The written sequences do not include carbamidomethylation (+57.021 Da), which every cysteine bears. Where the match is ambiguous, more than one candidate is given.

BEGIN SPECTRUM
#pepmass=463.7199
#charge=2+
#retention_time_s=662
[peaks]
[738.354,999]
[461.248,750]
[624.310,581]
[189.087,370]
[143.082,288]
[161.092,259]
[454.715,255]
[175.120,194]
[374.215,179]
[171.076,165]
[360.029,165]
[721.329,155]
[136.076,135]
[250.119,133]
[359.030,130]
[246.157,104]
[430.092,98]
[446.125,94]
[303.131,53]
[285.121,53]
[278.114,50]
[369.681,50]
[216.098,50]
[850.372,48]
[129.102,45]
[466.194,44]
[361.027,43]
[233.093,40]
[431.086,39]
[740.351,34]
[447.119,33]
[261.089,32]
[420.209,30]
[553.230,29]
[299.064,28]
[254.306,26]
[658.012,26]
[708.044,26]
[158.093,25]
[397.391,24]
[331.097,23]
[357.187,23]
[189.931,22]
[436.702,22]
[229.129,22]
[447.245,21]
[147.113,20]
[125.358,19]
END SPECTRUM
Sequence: STNYSQAR, 0.99
Modifications: none
Cleavages seen: 7 of 7
Measured neutral mass: 925.425 Da
Peak assignments: y6 = 738.354, y4 = 461.248, y5 = 624.310, b2 = 189.087, a2 = 161.092, p-H2O²⁺ = 454.715, y1 = 175.120, y3 = 374.215, b2-H2O = 171.076, y6-NH3 = 721.329, immonium Y = 136.076, internal-NY-CO = 250.119, y2 = 246.157, b3 = 303.131, b3-H2O = 285.121, internal-NY = 278.114, y6²⁺ = 369.681, internal-TN = 216.098, b4 = 466.194, y7²⁺ = 420.209, b5 = 553.230, y1-NH3 = 158.093, y3-NH3 = 357.187, y2-NH3 = 229.129

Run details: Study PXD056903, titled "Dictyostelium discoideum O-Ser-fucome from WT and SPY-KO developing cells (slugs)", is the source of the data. The biological source of the sample is Dictyostelium discoideum. Conditions of this sample: strain: AX3; genotype: wild type; treatment: immunoprecipitation with anti-O-Ser-fucose antibody; extract: anti-FOS immunoprecipitate. Peptides were generated by digestion with trypsin. The fragmentation method was HCD, and the measurements were made on Q Exactive Plus.